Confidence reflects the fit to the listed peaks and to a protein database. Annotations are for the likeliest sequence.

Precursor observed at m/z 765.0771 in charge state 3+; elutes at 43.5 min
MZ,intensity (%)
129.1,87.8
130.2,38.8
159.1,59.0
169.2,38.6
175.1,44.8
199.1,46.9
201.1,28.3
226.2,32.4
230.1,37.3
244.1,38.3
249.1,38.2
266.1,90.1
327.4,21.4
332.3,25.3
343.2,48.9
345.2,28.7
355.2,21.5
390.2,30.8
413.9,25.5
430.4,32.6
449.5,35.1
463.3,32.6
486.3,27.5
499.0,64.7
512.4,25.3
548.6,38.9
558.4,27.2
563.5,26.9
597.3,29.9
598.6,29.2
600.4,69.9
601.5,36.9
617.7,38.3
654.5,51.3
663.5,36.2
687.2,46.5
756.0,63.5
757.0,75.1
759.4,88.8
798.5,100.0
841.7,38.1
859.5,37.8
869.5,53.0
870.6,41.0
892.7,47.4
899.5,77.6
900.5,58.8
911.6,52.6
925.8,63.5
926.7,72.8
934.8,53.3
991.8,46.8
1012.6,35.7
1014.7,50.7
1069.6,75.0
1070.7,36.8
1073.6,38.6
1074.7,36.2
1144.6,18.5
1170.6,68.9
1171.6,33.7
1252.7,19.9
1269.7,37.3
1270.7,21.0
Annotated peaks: 129.1 [y1-18], 266.1 [b2], 332.3 [b6^2+], 345.2 [b3-18], 390.2 [y4], 413.9 [b7^2+], 463.3 [b8^2+], 486.3 [y5-17], 600.4 [y6], 601.5 [y6 isotope], 663.5 [b6], 759.4 [precursor-18^3+], 798.5 [y8], 899.5 [y9], 1012.6 [y10], 1014.7 [y20^2+], 1069.6 [y11], 1070.7 [y11 isotope], 1170.6 [y12], 1171.6 [y12 isotope], 1252.7 [y13-17], 1269.7 [y13], 1270.7 [y13 isotope]
Candidates:
1. HQPDGKYVVVTGITPTPLGEGK (99%)
Modifications: none
Theoretical neutral mass: 2292.2114 Da
Precursor mass error: -0.8 ppm
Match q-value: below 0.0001
Order not fixed by the main ion series: H1-Q2, P3-K6, P15-T16, P17-L18, G19-K22

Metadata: organism=Mus musculus. Sample conditions: strain: TX1072 female embryonic stem cell line or derived clone; material: embryonic stem cell nuclear extract; extract: anti-FLAG immunoprecipitation, on-bead digest. Cleaved with trypsin. The measurements used Orbitrap Fusion as the mass spectrometer and HCD for fragmentation. Expect fragment mass errors of up to 0.5 m/z.